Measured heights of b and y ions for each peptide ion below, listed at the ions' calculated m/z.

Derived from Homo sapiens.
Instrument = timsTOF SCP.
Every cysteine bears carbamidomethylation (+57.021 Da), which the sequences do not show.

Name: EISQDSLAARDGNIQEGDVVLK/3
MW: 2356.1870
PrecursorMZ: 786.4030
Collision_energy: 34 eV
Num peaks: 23
243.134 100 b2
330.166 30 b3
359.265 55 y3
444.245 46 y8^2+
458.225 36 b4
500.787 43 y9^2+
573.361 59 y5
630.382 39 y6
679.321 56 b13^2+
735.863 54 b14^2+
759.425 48 y7
773.368 12 b7
792.921 27 y15^2+
844.405 44 b8
864.413 41 b16^2+
887.483 43 y8
892.979 40 y17^2+
915.442 36 b9
950.438 42 b18^2+
950.492 21 y18^2+
999.972 39 b19^2+
1014.521 40 y19^2+
1058.037 56 y20^2+

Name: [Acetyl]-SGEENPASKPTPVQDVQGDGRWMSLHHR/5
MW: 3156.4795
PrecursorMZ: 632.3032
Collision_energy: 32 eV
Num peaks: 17
312.178 91 y2
325.180 100 y5^2+
449.237 56 y3
590.301 66 y9^2+
649.353 49 y5
656.252 59 b6
668.823 59 b13^2+
676.325 34 y11^2+
732.852 76 b14^2+
740.355 87 y12^2+
789.889 99 y13^2+
790.365 66 b15^2+
814.321 49 b8
847.402 80 y14^2+
911.432 92 y15^2+
960.966 52 y16^2+
1251.625 6 y22^2+

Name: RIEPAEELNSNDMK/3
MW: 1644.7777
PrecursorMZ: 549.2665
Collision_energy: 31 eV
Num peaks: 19
270.192 27 b2
278.153 36 y2
393.180 48 y3
399.235 100 b3
411.195 6 y7^2+
413.209 33 b7^2+
496.288 40 b4
507.223 48 y4
567.325 69 b5
570.288 33 b10^2+
594.255 39 y5
624.282 50 y11^2+
696.367 47 b6
708.298 91 y6
821.382 59 y7
825.410 55 b7
938.494 23 b8
950.425 31 y8
1079.467 16 y9

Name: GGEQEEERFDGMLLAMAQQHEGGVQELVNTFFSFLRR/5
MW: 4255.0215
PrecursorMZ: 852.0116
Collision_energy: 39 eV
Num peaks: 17
372.151 60 b4
501.194 74 b5
589.241 72 b10^2+
594.320 46 y9^2+
617.752 49 b11^2+
643.854 82 y10^2+
678.405 44 y5
683.272 72 b12^2+
700.396 78 y11^2+
739.814 100 b13^2+
796.357 83 b14^2+
915.380 7 b8
935.502 39 y16^2+
1000.023 43 y17^2+
1062.449 52 b9
1234.497 28 b11
1365.538 27 b12

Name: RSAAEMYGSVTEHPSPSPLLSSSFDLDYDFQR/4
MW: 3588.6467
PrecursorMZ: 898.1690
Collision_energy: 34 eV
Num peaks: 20
303.178 44 y2
433.695 65 b8^2+
450.246 69 y3
478.727 99 y7^2+
565.273 46 y4
577.269 75 b11^2+
653.291 80 y10^2+
728.336 39 y5
802.362 62 b15^2+
809.361 59 b7
843.363 78 y6
894.404 100 b17^2+
901.933 51 y15^2+
956.447 74 y7
999.473 70 b19^2+
1056.015 55 b20^2+
1071.474 50 y8
1099.531 43 b21^2+
1305.575 54 y10
1392.607 42 y11

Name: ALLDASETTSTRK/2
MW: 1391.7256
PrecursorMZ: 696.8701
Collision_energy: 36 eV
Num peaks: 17
298.213 40 b3
303.214 28 y2
404.262 42 y3
413.239 80 b4
484.277 35 b5
491.294 28 y4
571.309 44 b6
592.341 31 y5
693.389 100 y6
700.351 16 b7
801.399 25 b8
822.432 23 y7
909.464 59 y8
980.501 26 y9
1095.528 41 y10
1208.612 26 y11
1321.696 19 y12

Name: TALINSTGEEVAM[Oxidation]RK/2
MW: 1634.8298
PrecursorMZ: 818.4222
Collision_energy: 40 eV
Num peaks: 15
286.176 71 b3
303.214 100 y2
399.260 89 b4
450.249 63 y3
513.303 88 b5
521.286 50 y4
600.335 44 b6
620.355 46 y5
701.383 50 b7
749.397 50 y6
935.461 72 y8
1036.509 64 y9
1115.558 59 b11
1123.541 20 y10
1237.584 28 y11

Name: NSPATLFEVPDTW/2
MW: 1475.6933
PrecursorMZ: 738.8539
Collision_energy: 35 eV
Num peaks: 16
306.145 71 y2
370.172 28 b4
421.172 27 y3
471.220 22 b5
518.225 100 y4
584.304 26 b6
617.293 36 y5
731.372 20 b7
746.336 27 y6
860.415 33 b8
893.404 14 y7
959.483 23 b9
1006.488 14 y8
1056.536 21 b10
1107.536 17 y9
1272.611 19 b12